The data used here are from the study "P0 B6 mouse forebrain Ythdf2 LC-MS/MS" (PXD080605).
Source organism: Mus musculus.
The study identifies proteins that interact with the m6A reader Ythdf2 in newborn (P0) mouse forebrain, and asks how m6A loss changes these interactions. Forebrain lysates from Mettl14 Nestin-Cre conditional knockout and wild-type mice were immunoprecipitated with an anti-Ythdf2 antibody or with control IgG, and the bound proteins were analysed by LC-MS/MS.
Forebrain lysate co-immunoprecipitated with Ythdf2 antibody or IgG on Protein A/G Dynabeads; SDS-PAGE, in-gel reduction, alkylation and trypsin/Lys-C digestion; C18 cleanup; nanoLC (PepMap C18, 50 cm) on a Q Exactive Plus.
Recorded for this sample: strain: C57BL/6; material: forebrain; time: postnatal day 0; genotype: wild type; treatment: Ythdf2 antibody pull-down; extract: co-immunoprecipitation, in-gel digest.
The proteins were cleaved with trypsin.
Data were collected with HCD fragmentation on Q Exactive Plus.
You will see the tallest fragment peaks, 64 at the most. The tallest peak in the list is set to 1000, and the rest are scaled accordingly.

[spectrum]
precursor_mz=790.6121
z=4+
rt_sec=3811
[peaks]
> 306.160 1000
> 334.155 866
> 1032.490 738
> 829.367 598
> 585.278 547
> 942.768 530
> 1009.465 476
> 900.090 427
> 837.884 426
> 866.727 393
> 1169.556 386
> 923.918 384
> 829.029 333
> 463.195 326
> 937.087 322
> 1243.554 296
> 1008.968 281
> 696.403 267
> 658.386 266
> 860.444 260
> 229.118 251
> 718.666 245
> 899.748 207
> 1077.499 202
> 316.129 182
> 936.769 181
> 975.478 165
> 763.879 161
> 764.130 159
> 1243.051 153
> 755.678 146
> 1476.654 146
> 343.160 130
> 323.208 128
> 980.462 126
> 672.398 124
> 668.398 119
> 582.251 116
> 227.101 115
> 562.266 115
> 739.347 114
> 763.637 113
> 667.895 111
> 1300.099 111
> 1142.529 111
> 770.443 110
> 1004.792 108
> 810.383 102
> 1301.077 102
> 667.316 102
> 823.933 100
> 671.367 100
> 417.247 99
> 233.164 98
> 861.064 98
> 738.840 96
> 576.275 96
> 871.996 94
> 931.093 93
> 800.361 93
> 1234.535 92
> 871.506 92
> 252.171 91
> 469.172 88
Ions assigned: internal-EV at 229.118; a2 at 306.160; internal-WE at 316.129; b2 at 334.155; internal-GID(cam) at 343.160; y3 at 417.247; b3 at 463.195; b4 at 562.266; y10-H2O++ at 576.275; y10++ at 585.278; y5 at 658.386; y19+++ at 718.666; y13++ at 738.840; y13++ iso1 at 739.347; y22+++ at 829.029; y15-NH3++ at 829.367; y15++ at 837.884; y7 at 860.444; y23+++ at 866.727; y24+++ at 899.748; y24+++ iso1 at 900.090; y16++ at 923.918; y25+++ at 942.768; y8 at 975.478; y17++ at 980.462; y26+++ at 1004.792; y18++ at 1008.968; y18++ iso1 at 1009.465; y9 at 1032.490; y19++ at 1077.499; y10 at 1169.556; y22-NH3++ at 1234.535; y22++ at 1243.051; y22++ iso1 at 1243.554; y13 at 1476.654
Match: FWEVISDEHGID(cam)PTGSYHGDSDLQLER (prob. 85%)
PTMs: carbamidomethylation on D12
Chemical formula: C138H199N37O49
Mass error: -0.8 ppm
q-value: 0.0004